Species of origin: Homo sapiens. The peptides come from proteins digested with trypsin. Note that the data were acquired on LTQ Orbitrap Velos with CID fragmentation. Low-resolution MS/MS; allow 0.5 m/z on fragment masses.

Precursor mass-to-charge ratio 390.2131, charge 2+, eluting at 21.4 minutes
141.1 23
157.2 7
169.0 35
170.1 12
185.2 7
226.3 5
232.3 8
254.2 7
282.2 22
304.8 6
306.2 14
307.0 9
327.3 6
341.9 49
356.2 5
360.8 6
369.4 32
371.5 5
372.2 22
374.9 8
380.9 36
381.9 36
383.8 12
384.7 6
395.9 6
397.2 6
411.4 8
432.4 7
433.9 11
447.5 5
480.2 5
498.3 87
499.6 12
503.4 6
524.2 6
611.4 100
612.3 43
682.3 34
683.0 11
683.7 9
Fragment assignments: a2 (141.1) | y1-H2O (157.2) | b2 (169.0) | y2 (232.3) | a3 (254.2) | b3 (282.2) | y5²⁺ (306.2) | y6²⁺ (341.9) | y3 (369.4) | precursor-H2O²⁺ (380.9) | b4 (411.4) | y4-H2O (480.2) | y4 (498.3) | y5 (611.4) | y5 iso1 (612.3) | y6 (682.3)
Best hit: PAIEHGR 99%
Elemental formula: C33H54N12O10
Calculated mass: 778.4086 Da
Precursor mass error: +3.9 ppm
Matched intensity: 69%
Cleavages seen: 5 of 6
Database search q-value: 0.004
Residues the ladder does not order: G6-R7